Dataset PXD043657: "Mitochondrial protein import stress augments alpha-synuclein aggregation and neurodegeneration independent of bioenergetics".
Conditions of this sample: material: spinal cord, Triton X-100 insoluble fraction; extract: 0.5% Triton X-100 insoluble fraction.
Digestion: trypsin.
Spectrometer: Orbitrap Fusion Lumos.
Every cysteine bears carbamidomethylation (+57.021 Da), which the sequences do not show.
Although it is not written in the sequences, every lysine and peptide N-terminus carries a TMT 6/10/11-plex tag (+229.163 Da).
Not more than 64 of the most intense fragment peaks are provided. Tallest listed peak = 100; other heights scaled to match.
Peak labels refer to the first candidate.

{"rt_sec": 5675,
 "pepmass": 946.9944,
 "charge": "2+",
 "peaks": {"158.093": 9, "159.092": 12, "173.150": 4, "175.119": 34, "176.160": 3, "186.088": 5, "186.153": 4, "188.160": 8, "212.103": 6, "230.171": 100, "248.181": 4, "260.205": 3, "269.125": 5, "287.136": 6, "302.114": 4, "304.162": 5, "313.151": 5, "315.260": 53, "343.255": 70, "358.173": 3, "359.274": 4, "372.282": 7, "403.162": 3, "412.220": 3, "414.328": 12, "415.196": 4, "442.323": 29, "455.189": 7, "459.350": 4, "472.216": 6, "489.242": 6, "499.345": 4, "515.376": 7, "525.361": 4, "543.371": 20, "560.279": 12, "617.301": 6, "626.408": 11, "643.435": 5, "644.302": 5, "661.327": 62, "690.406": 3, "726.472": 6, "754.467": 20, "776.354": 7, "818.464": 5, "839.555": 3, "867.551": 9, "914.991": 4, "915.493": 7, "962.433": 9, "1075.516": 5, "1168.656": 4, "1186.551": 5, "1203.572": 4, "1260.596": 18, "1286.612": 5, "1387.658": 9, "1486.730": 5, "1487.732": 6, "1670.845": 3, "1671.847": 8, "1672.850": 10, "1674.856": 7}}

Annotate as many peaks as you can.
175.12 is y1; 304.16 is y2; 489.24 is y4; 560.28 is y5; 661.33 is y6; 776.35 is y7; 962.43 is y8; 1075.52 is y9; 1203.57 is y10; 343.26 is b1; 442.32 is b2; 543.37 is b3; 690.41 is b4; 818.46 is b5; 158.09 is y1-17; 287.14 is y2-17; 415.20 is y3-17; 472.22 is y4-17; 644.30 is y6-17; 1186.55 is y10-17; 1286.61 is y11-64; 1387.66 is y12-64; 1486.73 is y13-64; 525.36 is b3-18; 626.41 is b4-64; 754.47 is b5-64; 867.55 is b6-64; 1168.66 is b8-64; 315.26 is a1; 414.33 is a2; 515.38 is a3; 914.99 is p-64^2; 186.09 is GQ internal; 302.11 is WD internal; 358.17 is TAGQ internal; 403.16 is WDT internal; 159.09 is immonium W; 230.17 is cleaved tag; 915.49 is p-64^2 isotope; 1487.73 is y13-64 isotope

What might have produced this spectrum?
LVTM(ox)QIWDTAGQER
Estimated probability: 99%
Not ruled out: n/a